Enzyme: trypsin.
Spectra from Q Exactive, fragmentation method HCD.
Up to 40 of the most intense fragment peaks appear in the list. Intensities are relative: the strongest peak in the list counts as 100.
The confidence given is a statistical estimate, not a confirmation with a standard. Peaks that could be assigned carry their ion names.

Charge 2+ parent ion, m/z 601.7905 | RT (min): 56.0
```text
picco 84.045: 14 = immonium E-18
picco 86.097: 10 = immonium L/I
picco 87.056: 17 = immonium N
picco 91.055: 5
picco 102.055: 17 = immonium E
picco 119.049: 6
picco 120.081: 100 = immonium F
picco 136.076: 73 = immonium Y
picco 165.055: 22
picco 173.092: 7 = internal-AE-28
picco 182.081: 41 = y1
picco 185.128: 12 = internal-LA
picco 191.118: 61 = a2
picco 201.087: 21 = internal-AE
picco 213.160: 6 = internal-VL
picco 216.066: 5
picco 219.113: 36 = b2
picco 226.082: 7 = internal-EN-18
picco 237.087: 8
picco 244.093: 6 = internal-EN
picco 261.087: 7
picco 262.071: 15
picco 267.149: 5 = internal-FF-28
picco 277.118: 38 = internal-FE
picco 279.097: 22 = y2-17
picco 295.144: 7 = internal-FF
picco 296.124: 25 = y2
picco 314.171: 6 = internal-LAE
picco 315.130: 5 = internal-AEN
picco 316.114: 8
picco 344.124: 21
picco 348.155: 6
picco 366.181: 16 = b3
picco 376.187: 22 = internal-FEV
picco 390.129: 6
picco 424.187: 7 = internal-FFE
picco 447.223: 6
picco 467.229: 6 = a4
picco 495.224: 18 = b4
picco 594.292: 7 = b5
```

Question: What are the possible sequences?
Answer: AFFEVLAENY 99%

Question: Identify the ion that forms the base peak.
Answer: The peak at m/z 120.081 is immonium F: the immonium ion of phenylalanine.

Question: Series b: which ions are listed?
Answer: b2, b3, b4 and b5.

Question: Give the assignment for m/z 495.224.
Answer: The peak at m/z 495.224 comes from b4, that is, the first 4 residues (AFFE), charge 1+.